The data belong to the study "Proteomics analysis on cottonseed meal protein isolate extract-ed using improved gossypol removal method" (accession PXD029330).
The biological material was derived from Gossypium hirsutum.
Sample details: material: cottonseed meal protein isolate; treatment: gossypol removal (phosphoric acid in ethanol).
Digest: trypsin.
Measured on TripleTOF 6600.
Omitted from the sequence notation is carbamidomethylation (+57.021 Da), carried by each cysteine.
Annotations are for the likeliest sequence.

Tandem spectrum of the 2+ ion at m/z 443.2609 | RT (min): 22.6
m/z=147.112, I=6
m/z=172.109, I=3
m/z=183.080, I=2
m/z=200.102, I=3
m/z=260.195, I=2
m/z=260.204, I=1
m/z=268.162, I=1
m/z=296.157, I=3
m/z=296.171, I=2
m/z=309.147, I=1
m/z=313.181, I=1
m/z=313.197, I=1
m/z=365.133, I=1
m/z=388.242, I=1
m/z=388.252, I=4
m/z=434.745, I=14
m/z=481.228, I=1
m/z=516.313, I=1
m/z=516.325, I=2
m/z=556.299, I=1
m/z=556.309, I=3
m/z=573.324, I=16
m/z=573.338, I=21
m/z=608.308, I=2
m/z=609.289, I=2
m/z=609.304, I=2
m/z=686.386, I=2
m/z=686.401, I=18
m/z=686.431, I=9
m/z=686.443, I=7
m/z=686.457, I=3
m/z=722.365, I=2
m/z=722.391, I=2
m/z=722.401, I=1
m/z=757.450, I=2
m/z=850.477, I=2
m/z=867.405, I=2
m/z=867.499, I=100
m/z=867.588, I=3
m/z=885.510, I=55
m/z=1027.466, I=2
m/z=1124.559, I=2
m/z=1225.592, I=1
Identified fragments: 147.112 -> y1 | 172.109 -> a2 | 183.080 -> b2-NH3 | 200.102 -> b2 | 260.195 -> y2 | 296.157 -> b3-NH3 | 313.181 -> b3 | 388.252 -> y3 | 434.745 -> precursor-NH3^2 | 516.313 -> y4 | 556.309 -> y5-NH3 | 573.338 -> y5 | 608.308 -> b6-H2O | 609.304 -> b6-NH3 | 686.431 -> y6 | 722.391 -> b7-NH3 | 757.450 -> y7 | 885.510 -> precursor
Peptide matches: {"QALGQQLK": "99%"}
Mods: none; Formula: C38H68N12O12; Monoisotopic mass: 884.5080 Da; Error: -0.8 ppm; Cleavages seen: 7 of 7; Organism: Gossypium hirsutum; Neutral mass: 884.507 Da; Stretches of unproven order: none